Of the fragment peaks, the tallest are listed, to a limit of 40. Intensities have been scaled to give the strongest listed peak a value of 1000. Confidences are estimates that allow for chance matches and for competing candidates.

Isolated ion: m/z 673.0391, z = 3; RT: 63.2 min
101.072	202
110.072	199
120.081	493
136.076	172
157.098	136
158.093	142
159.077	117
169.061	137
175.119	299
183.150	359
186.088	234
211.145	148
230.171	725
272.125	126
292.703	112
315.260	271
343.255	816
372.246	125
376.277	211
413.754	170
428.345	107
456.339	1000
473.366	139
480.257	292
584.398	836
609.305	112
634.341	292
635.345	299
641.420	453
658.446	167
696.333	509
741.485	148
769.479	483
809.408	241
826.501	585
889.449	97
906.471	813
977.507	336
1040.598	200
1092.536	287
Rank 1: [TMT6plex]-IIQGQGVDAPLSETGFR
ID confidence: 99%
Modified residues: a TMT 6/10/11-plex tag on the N-terminus
Calculated monoisotopic mass: 2016.0843 Da
Precursor error: +5.5 ppm
Intensity explained: 82%
Bond coverage: 13 of 16
Protein: Fructose-2,6-bisphosphatase TIGAR (Tigar, Q8BZA9)
Residues: 21-37
Neutral mass: 2016.095 Da
Stretches of unproven order: P10-L11, T14-F16
Ion assignments: [(101.07, "Imm-Q"), (120.08, "Imm-F"), (157.10, "int GV"), (158.09, "y(1)-NH3"), (159.08, "int TG"), (175.12, "y(1)"), (183.15, "int PL-CO"), (186.09, "int QG"), (211.15, "int PL"), (230.17, "whole tag"), (272.13, "int GVD"), (315.26, "a(1)"), (343.26, "b(1)"), (428.35, "a(2)"), (456.34, "b(2)"), (480.26, "y(4)"), (584.40, "b(3)"), (609.31, "y(5)"), (641.42, "b(4)"), (696.33, "y(6)"), (741.49, "a(5)"), (769.48, "b(5)"), (826.50, "b(6)"), (889.45, "y(8)-NH3"), (906.47, "y(8)"), (977.51, "y(9)"), (1040.60, "b(8)"), (1092.54, "y(10)")]

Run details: organism=Mus musculus. Sample conditions: material: skeletal muscle. Digestion: trypsin. The experiment used Q Exactive HF as its mass spectrometer.